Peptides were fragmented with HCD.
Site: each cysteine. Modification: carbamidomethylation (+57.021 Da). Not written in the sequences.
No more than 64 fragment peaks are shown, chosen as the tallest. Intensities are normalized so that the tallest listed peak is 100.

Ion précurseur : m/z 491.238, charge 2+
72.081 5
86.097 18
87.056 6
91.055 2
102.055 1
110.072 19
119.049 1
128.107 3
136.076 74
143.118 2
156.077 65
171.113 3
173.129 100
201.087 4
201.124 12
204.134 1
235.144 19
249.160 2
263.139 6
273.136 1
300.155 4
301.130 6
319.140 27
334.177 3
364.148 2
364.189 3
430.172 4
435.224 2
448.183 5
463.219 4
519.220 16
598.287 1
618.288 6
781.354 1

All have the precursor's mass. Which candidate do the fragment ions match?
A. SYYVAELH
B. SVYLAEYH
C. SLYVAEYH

C; SLYVAEYH. b and y ions with a match: 1 for A, 4 for B and 8 for C.

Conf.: 99%
Peak labels: [(156.077, "y1"), (319.140, "y2"), (448.183, "y3"), (519.220, "y4"), (618.288, "y5"), (781.354, "y6"), (201.124, "b2"), (364.189, "b3"), (301.130, "y2-H2O"), (430.172, "y3-H2O"), (173.129, "a2"), (143.118, "internal-VA-CO"), (171.113, "internal-VA"), (201.087, "internal-AE"), (235.144, "internal-YV-CO"), (263.139, "internal-YV"), (300.155, "internal-VAE"), (334.177, "internal-YVA"), (364.148, "internal-AEY"), (463.219, "internal-YVAE"), (72.081, "imm(V)"), (86.097, "imm(L/I)"), (102.055, "imm(E)"), (110.072, "imm(H)"), (136.076, "imm(Y)")]